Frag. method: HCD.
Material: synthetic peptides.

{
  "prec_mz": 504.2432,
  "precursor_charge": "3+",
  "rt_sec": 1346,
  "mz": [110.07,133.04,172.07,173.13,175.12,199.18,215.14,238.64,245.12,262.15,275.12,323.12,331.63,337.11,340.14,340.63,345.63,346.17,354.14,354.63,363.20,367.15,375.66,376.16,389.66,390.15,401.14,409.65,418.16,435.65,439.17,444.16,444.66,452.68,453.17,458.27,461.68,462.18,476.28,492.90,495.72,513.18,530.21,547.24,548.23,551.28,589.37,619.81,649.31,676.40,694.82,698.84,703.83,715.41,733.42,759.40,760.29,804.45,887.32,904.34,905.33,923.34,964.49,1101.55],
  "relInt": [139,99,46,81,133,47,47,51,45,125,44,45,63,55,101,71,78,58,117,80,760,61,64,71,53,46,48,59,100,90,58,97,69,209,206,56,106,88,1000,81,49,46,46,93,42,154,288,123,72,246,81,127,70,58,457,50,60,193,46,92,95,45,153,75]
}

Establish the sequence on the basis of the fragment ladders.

With m/z 504.2432 and charge 3+, the precursor has a neutral mass of 1509.708 Da.

The y series goes from the C-terminus, and its starting value is water plus a proton (19.018):
y1 175.12: +156.10 = R
y2 262.15: +87.03 = S
y3 363.20: +101.05 = T
y4 476.28: +113.08 = L/I
y5 589.37: +113.09 = L/I
y6 676.40: +87.03 = S
y7 733.42: +57.02 = G
y8 804.45: +71.03 = A
y9 964.49: +160.04 = C(+57.02)
y10 1101.55: +137.06 = H
Delta mass, final y ion to intact peptide (MH+): 409.17 = residues not identified by this step

Start at 1.007 (a proton) and follow the b series from the N-terminus:
b2 172.07: +171.06 = maybe G + N; order not shown
b(n) 547.24: +375.17 = residues not identified by this step

b 172.07 plus y 1101.55 differs from the neutral mass plus two protons by 238.10 = maybe H + T; order not shown

Reading, N- to C-terminus: (171.06 Da)(238.10 Da)HC[+57.0215]AGSLLTSR (unresolved stretches are given as masses). Any L could be I.

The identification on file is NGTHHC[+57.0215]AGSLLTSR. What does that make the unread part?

171.06 = NG (calculated 171.064)
238.10 = TH (calculated 238.107)
The peptide's calculated mass is 1509.711 Da.

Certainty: firm
Ion assignments:
110.07 imm. H
133.04 imm. C(cam)
172.07 b2
175.12 y1
215.14 LT internal
238.64 y4(2+)
245.12 a3
262.15 y2
275.12 HH internal
345.63 b6-17(2+)
346.17 y3-17
354.14 b6(2+)
363.20 y3
389.66 b7(2+)
409.65 b8-17(2+)
418.16 b8(2+)
452.68 b9-18(2+)
453.17 b9-17(2+)
458.27 y4-18
461.68 b9(2+)
476.28 y4
530.21 b5-17
547.24 b5
551.28 y10(2+)
589.37 y5
619.81 y11(2+)
676.40 y6
698.84 y13(2+)
715.41 y7-18
733.42 y7
760.29 b7-18
804.45 y8
904.34 b9-18
905.33 b9-17
964.49 y9
1101.55 y10